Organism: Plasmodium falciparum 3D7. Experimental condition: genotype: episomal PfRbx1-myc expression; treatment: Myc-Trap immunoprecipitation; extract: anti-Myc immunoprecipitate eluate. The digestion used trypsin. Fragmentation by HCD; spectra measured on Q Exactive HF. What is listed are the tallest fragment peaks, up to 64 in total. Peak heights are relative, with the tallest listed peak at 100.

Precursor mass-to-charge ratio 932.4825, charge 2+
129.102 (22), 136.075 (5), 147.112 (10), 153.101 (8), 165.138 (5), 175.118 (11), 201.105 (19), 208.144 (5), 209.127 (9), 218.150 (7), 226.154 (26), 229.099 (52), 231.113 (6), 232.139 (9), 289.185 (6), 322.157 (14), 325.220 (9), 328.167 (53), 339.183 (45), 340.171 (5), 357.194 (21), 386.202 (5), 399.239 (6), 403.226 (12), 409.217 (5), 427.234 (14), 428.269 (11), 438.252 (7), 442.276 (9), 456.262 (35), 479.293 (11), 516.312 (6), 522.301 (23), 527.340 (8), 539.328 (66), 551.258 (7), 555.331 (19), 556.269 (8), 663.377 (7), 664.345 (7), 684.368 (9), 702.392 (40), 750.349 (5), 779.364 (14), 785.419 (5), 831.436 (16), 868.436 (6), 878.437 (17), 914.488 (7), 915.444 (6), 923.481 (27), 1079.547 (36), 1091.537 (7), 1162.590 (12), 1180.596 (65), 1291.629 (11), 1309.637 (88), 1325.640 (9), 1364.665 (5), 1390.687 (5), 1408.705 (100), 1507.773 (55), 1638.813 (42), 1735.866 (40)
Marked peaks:
y1 +R 175.118
y2 +G 232.139
y4 +PL 442.276
y5 +P 539.328
y6 +Y 702.392
y7 +E 831.436
y9 +FT 1079.547
y10 +T 1180.596
y11 +E 1309.637
y12 +V 1408.705
y13 +V 1507.773
y14 +M 1638.813
y15 +P 1735.866
y15++ 868.436
b2 +KP 226.154
b3 +M 357.194
b4 +V 456.262
b5 +V 555.331
b6 +E 684.368
b7 +T 785.419
b11 1325.640
y5-NH3 522.301
y11-H2O 1291.629
y12-H2O 1390.687
b2-H2O 208.144
b2-NH3 209.127
b3-H2O 339.183
b3-NH3 340.171
b4-H2O 438.252
a4 428.269
prec-H2O++ 923.481
internal PM-CO 201.105
internal PM 229.099
internal MV 231.113
internal PMV 328.167
internal PMVV 427.234
immonium Y 136.075
Suggested sequence: KPMVVETFTEYPPLGR (90%)
Precursor error: -5.2 ppm | Cleavages seen: 13 of 15 | Protein: Elongation factor 1-alpha (PF3D7_1357000, Q8I0P6) | Residues: 394-409 | Taxon: Plasmodium falciparum | Neutral mass: 1862.950 Da | Order taken from the database: F8-T9, P13-L14